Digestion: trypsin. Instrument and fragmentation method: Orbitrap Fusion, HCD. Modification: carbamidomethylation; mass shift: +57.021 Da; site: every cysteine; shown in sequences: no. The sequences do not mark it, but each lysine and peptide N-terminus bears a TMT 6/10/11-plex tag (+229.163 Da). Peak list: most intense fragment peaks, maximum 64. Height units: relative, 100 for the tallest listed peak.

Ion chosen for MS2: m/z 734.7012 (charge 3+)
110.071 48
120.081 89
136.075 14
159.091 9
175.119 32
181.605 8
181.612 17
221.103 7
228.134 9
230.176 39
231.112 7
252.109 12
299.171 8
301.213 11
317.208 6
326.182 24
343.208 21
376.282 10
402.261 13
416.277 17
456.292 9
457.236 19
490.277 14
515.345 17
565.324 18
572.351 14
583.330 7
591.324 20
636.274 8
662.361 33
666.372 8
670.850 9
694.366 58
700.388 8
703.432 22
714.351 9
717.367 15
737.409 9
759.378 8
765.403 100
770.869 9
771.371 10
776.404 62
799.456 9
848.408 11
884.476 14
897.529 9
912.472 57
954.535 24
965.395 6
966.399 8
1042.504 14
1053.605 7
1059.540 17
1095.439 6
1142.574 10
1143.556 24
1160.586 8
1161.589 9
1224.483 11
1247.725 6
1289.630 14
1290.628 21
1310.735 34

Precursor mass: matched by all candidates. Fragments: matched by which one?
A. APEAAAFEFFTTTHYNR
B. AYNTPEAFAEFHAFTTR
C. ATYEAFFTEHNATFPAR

The answer is C, ATYEAFFTEHNATFPAR.

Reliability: 0.99
Identified fragments: 110.071 [Imm-H] | 120.081 [Imm-F] | 136.075 [Imm-Y] | 175.119 [y1] | 252.109 [HN internal] | 301.213 [b1] | 326.182 [y3-17] | 343.208 [y3] | 402.261 [b2] | 457.236 [y8^2] | 490.277 [y4] | 565.324 [b3] | 591.324 [y5] | 662.361 [y6] | 666.372 [a4] | 694.366 [b4] | 737.409 [a5] | 759.378 [y7-17] | 765.403 [b5] | 770.869 [b11^2] | 771.371 [b11^2 iso1] | 776.404 [y7] | 848.408 [b13-17^2] | 884.476 [a6] | 912.472 [b6] | 1042.504 [y9] | 1059.540 [b7] | 1142.574 [b8-18] | 1143.556 [y10] | 1160.586 [b8] | 1161.589 [b8 iso1] | 1289.630 [b9] | 1290.628 [y11]